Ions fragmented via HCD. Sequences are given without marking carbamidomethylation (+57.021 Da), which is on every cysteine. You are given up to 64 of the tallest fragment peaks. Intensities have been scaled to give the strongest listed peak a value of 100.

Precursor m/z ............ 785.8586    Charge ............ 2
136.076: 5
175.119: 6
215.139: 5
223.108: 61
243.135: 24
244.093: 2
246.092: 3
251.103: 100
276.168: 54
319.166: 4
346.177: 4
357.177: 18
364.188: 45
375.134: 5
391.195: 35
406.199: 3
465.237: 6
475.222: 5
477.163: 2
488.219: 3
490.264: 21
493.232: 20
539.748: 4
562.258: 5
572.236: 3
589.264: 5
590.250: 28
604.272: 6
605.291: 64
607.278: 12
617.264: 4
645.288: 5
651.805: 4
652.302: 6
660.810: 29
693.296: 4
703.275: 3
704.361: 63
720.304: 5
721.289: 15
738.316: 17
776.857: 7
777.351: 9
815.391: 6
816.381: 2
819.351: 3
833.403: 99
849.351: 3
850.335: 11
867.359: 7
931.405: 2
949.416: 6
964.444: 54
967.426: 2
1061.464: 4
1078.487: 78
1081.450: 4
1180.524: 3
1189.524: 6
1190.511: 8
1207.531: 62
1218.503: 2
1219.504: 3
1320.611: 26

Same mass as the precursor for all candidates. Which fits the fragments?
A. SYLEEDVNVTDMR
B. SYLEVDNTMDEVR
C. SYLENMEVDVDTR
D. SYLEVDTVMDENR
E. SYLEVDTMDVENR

The peptide is SYLENMEVDVDTR (C). Matched b and y ions by option: 11 for A, 10 for B, 22 for C, 10 for D and 10 for E.

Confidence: 0.99
Explained peaks:
* 136.076 = imm. Y
* 175.119 = y1
* 215.139 = int LE-CO
* 223.108 = a2
* 243.135 = int LE
* 244.093 = int EN
* 246.092 = int NM
* 251.103 = b2
* 276.168 = y2
* 346.177 = b3-H2O
* 357.177 = int LEN
* 364.188 = b3
* 375.134 = int ENM
* 391.195 = y3
* 406.199 = int YLE
* 465.237 = a4
* 475.222 = b4-H2O
* 488.219 = int LENM
* 490.264 = y4
* 493.232 = b4
* 539.748 = y9++
* 589.264 = b5-H2O
* 590.250 = b5-NH3
* 604.272 = y10++
* 605.291 = y5
* 607.278 = b5
* 651.805 = y11-H2O++
* 652.302 = y11-NH3++
* 660.810 = y11++
* 704.361 = y6
* 720.304 = b6-H2O
* 721.289 = b6-NH3
* 738.316 = b6
* 776.857 = p-H2O++
* 777.351 = p-NH3++
* 815.391 = y7-H2O
* 816.381 = y7-NH3
* 833.403 = y7
* 849.351 = b7-H2O
* 850.335 = b7-NH3
* 867.359 = b7
* 964.444 = y8
* 1061.464 = y9-NH3
* 1078.487 = y9
* 1081.450 = b9
* 1180.524 = b10
* 1189.524 = y10-H2O
* 1190.511 = y10-NH3
* 1207.531 = y10
* 1320.611 = y11